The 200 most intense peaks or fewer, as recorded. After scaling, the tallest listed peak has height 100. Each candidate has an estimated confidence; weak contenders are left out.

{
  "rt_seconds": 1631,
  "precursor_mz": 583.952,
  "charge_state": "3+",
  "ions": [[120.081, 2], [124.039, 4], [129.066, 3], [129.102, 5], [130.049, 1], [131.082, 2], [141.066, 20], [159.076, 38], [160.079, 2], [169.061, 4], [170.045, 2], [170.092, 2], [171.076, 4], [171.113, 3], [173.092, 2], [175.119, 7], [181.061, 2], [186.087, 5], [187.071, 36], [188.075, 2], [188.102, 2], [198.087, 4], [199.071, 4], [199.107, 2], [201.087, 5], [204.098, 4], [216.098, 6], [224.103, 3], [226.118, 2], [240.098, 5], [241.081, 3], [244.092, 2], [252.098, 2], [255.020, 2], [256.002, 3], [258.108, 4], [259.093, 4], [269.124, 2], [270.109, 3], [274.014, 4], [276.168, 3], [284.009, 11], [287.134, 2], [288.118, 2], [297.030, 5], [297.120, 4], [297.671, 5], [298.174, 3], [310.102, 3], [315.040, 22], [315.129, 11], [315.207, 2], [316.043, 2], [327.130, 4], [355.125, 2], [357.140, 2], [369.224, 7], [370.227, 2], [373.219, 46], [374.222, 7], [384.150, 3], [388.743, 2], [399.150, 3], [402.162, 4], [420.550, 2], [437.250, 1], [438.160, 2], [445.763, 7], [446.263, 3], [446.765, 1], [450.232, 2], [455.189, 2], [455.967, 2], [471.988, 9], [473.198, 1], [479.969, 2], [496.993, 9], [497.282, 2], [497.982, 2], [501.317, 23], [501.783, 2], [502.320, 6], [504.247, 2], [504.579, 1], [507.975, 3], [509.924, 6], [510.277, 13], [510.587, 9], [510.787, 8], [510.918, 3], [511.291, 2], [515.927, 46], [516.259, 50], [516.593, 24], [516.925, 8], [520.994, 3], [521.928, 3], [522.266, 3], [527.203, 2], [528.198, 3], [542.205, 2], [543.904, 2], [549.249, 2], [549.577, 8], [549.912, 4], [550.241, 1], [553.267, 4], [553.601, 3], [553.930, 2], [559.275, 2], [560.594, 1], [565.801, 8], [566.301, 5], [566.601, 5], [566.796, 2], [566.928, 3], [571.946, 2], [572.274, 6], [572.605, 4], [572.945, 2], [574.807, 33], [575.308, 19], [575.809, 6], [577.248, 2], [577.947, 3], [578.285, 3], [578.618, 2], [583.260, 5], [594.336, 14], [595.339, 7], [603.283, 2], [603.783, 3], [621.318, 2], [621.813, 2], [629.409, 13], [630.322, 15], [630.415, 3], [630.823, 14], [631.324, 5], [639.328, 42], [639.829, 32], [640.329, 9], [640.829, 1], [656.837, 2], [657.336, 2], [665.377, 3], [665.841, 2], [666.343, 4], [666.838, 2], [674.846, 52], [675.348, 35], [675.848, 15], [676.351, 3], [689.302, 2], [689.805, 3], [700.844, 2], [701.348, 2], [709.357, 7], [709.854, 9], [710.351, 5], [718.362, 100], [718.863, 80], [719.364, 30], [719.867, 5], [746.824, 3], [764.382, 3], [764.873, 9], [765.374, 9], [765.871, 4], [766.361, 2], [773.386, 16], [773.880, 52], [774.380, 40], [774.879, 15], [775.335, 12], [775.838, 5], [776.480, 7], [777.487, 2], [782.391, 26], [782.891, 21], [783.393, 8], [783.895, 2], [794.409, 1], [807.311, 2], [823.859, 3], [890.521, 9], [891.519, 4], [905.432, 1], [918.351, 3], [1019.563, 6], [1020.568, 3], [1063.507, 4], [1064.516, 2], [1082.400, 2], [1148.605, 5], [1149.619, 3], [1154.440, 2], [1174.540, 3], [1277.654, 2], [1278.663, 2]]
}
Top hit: GQ[Deamidated]QSAEEENFKKPTR [0.98]
Formula: C73H116N22O28
Monoisotopic mass: 1748.8329 Da
Explained intensity: 65%
Taxon: Homo sapiens
Observed mass: 1748.834 Da
Ion assignments: y1 = 175.119, y2 = 276.168, y3 = 373.219, y4 = 501.317, y5 = 629.409, y5(2+) = 315.207, y6 = 776.480, y6(2+) = 388.743, y7 = 890.521, y7(2+) = 445.763, y8 = 1019.563, y9 = 1148.605, y9(2+) = 574.807, y10 = 1277.654, y10(2+) = 639.328, y11(2+) = 674.846, y12(2+) = 718.362, y13(2+) = 782.391, y13(3+) = 521.928, b2 = 187.071, b3 = 315.129, b4 = 402.162, b5 = 473.198, y7-17(2+) = 437.250, y9-18(2+) = 565.801, y10-18(2+) = 630.322, y11-18(2+) = 665.841, y12-18(2+) = 709.357, y12-17(2+) = 709.854, y13-18(2+) = 773.386, y13-17(2+) = 773.880, b2-18 = 169.061, b2-17 = 170.045, b3-18 = 297.120, b4-18 = 384.150, b5-18 = 455.189, a2 = 159.076, a3 = 287.134, precursor-18(3+) = 577.947, int(PT-28) = 171.113, int(AE-28) = 173.092, int(QS-28) = 188.102, int(QS-18) = 198.087, int(PT) = 199.107, int(AE) = 201.087, int(QS) = 216.098, int(EE-18) = 241.081, int(EN) = 244.092, int(Q[Deamidated]Q) = 258.108, int(EE) = 259.093, int(SAE-18) = 270.109, int(SAE) = 288.118, imm(F) = 120.081, a2 M+1 = 160.079, b2 M+1 = 188.075, y3 M+1 = 374.222, y7(2+) M+1 = 446.263, y7(2+) M+2 = 446.765, y4 M+1 = 502.320, y13(3+) M+1 = 522.266, y9-18(2+) M+1 = 566.301, y9(2+) M+1 = 575.308, y9(2+) M+2 = 575.809, precursor-18(3+) M+1 = 578.285, precursor-18(3+) M+2 = 578.618, y5 M+1 = 630.415, y10-18(2+) M+1 = 630.823, y10-18(2+) M+2 = 631.324, y10(2+) M+1 = 639.829, y10(2+) M+2 = 640.329, y10(2+) M+3 = 640.829, y11(2+) M+1 = 675.348, y11(2+) M+2 = 675.848, y11(2+) M+3 = 676.351, y12-17(2+) M+1 = 710.351, y12(2+) M+1 = 718.863, y12(2+) M+2 = 719.364, y12(2+) M+3 = 719.867, y13-17(2+) M+1 = 774.380, y13-17(2+) M+2 = 774.879, y6 M+1 = 777.487, y13(2+) M+1 = 782.891, y13(2+) M+2 = 783.393, y13(2+) M+3 = 783.895, y7 M+1 = 891.519, y8 M+1 = 1020.568, y10 M+1 = 1278.663

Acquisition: Sample from Homo sapiens. Digested with trypsin. Fragmentation type: HCD.